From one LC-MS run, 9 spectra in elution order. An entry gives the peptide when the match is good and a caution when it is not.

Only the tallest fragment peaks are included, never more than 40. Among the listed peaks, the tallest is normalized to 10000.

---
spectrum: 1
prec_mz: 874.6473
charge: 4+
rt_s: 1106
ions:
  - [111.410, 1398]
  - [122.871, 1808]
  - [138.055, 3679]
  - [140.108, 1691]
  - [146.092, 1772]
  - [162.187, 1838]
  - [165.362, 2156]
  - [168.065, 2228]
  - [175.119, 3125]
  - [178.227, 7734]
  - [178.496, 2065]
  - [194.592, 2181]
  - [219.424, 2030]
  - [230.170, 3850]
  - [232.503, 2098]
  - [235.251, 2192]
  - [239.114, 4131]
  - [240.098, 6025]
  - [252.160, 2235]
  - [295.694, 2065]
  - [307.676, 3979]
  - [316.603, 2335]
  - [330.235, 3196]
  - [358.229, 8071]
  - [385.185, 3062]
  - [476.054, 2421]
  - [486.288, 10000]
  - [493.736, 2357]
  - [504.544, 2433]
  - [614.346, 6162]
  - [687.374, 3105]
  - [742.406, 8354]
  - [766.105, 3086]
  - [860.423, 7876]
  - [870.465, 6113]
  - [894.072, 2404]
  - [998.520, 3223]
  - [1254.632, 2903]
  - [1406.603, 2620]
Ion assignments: no assignments
Sequences that fit: unidentified

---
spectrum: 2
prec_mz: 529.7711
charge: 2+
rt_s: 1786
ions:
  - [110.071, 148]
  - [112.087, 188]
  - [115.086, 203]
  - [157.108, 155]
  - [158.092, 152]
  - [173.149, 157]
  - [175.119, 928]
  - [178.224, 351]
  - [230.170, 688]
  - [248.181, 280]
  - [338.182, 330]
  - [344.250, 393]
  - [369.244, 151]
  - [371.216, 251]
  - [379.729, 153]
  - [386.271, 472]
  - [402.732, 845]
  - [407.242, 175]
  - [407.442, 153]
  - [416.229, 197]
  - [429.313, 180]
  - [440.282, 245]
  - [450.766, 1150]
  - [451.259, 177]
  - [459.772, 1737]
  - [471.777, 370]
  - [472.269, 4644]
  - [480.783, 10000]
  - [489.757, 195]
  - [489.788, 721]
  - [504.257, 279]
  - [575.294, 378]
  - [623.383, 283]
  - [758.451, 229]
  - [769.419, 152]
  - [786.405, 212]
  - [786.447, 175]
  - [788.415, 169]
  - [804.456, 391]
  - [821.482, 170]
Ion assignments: no assignments
Sequences that fit: unidentified

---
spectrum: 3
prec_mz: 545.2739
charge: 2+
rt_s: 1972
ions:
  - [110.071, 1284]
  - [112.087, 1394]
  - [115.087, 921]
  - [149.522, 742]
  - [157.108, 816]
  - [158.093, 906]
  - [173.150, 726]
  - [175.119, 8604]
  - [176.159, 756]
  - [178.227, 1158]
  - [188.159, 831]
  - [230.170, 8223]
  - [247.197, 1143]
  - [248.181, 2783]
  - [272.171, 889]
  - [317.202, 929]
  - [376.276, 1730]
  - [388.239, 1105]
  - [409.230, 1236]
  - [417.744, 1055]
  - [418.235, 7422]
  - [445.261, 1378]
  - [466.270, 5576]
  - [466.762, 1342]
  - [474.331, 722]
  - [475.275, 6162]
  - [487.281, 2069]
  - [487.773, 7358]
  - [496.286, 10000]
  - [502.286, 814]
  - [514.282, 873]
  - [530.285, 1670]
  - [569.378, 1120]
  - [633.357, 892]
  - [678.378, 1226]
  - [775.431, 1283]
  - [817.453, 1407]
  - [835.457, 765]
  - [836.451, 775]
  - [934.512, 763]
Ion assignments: 175.119 [y1+], 317.202 [b1+], 388.239 [b2+], 445.261 [b3+], 157.108 [y1-H2O+], 158.093 [y1-NH3+], 514.282 [b4-H3PO4+], 817.453 [b6-H3PO4+], 409.230 [b6-H3PO4++], 496.286 [parent-H3PO4++], 112.087 [imm R-NH3], 230.170 [whole tag]
Sequences that fit:
1. (+229.16)-SAGS(+79.97)FRR | more likely than not, 75%

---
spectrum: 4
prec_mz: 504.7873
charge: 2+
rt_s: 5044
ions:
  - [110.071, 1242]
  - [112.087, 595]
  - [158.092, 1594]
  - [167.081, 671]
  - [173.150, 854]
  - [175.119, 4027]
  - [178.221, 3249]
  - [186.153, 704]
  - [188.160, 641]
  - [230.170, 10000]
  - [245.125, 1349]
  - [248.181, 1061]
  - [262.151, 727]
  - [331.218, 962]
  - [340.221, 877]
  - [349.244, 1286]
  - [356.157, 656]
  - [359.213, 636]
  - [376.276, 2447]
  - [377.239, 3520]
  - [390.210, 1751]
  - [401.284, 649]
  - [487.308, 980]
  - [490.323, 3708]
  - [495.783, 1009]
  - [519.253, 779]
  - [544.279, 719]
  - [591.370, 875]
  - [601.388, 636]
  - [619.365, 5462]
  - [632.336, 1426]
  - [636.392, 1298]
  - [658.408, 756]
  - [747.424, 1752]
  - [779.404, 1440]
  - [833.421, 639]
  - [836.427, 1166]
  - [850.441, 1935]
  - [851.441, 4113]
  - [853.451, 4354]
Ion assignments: no assignments
Sequences that fit: unidentified

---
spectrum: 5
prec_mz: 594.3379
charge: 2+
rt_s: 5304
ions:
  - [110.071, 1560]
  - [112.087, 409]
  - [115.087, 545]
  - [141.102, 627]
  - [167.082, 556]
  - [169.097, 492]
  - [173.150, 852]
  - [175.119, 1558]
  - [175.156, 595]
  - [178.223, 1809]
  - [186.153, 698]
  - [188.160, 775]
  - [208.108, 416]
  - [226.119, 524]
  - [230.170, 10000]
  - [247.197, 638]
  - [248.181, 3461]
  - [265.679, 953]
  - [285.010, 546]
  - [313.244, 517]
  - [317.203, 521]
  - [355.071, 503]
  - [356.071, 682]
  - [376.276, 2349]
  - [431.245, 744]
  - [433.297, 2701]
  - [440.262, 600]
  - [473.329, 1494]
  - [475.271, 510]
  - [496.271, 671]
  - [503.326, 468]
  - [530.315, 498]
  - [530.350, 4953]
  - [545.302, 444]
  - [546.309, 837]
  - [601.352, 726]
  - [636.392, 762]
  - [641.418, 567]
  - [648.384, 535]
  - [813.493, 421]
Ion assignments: 175.119 [y1+], 317.203 [b1+], 112.087 [imm R-NH3], 230.170 [whole tag]
Sequences that fit:
1. (+229.16)-SGLATAWPR | less likely, 20%
2. (+229.16)-STGAEPGLAR | less likely, 10%

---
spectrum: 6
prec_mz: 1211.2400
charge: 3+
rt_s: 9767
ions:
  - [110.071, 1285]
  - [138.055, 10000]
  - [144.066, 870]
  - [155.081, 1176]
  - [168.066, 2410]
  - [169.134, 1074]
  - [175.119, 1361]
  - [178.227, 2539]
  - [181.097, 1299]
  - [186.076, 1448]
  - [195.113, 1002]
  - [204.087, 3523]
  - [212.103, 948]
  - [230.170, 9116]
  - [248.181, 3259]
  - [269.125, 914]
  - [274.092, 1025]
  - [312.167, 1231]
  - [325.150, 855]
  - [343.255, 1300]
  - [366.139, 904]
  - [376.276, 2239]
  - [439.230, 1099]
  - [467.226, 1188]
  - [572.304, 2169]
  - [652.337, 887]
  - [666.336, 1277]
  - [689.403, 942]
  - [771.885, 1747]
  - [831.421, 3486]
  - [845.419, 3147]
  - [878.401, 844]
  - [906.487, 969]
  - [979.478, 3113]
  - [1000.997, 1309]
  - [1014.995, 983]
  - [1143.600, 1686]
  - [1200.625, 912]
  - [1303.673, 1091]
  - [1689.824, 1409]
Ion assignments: 376.276 [y1+], 1143.600 [y6+], 572.304 [y6++], 1200.625 [y7+], 666.336 [y8++], 110.071 [imm H]
Sequences that fit:
1. (+229.16)-MGS(+79.97)FK(+229.16)GHALPGS(+79.97)FFFAMGFWWTM(+15.99)K(+229.16) | about even, 50%

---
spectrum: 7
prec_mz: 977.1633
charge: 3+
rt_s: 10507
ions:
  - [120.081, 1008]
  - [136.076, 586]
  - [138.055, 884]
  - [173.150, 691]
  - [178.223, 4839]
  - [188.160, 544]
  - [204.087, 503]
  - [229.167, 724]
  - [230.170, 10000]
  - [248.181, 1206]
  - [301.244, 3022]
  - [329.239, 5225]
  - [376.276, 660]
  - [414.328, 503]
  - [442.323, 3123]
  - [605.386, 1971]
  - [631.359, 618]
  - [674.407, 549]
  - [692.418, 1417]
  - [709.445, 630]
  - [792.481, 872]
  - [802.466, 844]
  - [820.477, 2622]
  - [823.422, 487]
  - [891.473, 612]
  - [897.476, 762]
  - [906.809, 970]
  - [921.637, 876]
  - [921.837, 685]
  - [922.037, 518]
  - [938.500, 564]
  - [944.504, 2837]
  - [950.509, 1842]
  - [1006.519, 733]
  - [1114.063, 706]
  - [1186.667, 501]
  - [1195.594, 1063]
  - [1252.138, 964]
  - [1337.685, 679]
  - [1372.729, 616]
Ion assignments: 692.418 [y6+], 820.477 [y7+], 329.239 [b1+], 674.407 [y6-H2O+], 802.466 [y7-H2O+], 1252.138 [y19-H3PO4++], 897.476 [b11-H2O++], 1006.519 [b13-H3PO4++], 301.244 [a1+], 944.504 [parent-H3PO4+++], 120.081 [imm F], 136.076 [imm Y], 230.170 [whole tag]
Sequences that fit:
1. (+229.16)-VVK(+229.16)ALDY(+79.97)EQVQS(+79.97)MQFSIAVR | about even, 55%

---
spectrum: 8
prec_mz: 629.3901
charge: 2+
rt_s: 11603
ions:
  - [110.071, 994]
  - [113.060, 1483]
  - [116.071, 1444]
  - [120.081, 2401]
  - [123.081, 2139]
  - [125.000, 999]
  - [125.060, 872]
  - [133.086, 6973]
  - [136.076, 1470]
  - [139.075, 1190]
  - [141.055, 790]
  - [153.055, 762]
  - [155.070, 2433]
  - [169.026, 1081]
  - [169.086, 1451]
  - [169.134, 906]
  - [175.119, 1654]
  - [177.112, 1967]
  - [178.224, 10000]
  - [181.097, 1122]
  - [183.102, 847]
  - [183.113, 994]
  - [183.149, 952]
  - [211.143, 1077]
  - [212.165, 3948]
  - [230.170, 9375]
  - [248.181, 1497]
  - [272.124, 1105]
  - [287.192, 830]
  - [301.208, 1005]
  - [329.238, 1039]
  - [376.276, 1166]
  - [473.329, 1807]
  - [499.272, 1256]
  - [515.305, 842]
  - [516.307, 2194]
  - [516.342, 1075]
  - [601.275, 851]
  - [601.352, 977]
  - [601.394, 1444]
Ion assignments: no assignments
Sequences that fit: unassigned

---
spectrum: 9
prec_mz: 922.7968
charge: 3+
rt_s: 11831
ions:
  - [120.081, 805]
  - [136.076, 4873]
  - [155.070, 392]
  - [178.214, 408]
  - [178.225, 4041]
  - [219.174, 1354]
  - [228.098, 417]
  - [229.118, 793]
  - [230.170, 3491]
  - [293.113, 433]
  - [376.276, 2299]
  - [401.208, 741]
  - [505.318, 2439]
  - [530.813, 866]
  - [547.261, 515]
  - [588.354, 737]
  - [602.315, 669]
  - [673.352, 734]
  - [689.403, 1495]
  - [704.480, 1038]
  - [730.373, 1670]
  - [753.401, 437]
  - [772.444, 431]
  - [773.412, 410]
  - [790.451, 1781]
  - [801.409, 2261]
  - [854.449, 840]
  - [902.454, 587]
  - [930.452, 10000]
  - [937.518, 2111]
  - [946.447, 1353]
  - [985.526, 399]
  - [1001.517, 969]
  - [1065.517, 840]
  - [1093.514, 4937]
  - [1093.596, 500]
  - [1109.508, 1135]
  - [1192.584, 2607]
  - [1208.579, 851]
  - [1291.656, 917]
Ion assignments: 376.276 [y1+], 505.318 [y2+], 753.401 [y4+], 854.449 [y5+], 1001.517 [y6+], 602.315 [b3+], 673.352 [b4+], 730.373 [b5+], 801.409 [b6+], 930.452 [b7+], 1093.514 [b8+], 1192.584 [b9+], 1291.656 [b10+], 588.354 [y3-CH4SO+], 689.403 [y4-CH4SO+], 790.451 [y5-CH4SO+], 937.518 [y6-CH4SO+], 773.412 [a6+], 902.454 [a7+], 1065.517 [a8+], 229.118 [VE internal], 293.113 [EY internal], 120.081 [imm F], 136.076 [imm Y], 230.170 [whole tag]
Sequences that fit:
1. (+229.16)-WGEAGAEYVVESTGVFTTM(+15.99)EK(+229.16) picked at isotope +1 | highly likely, 90%
Monoisotopic mass: 2764.3671 Da
Explained intensity: 77%
Bonds covered: 13 of 20

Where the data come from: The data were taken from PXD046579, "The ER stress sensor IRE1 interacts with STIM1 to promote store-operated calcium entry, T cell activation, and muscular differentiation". Sample organism: Mus musculus. Phosphoproteomic comparison of IRE1 knockout mouse embryonic fibroblasts with knockout cells re-expressing HA-tagged IRE1, grown in 25 mM glucose medium. Biological replicates of both genotypes were TMT-labelled, pooled and analysed in a single multiplexed run after phosphopeptide enrichment. Recorded for this sample: strain: mouse embryonic fibroblasts; material: cells; medium: 25 mM glucose medium; extract: Fe-NTA phosphopeptide enrichment; mixed genotypes: IRE1 knockout and IRE1 knockout with IRE1-HA re-expression. The protease used was trypsin. For these measurements the instrument was Orbitrap Fusion Lumos and fragmentation was done by HCD.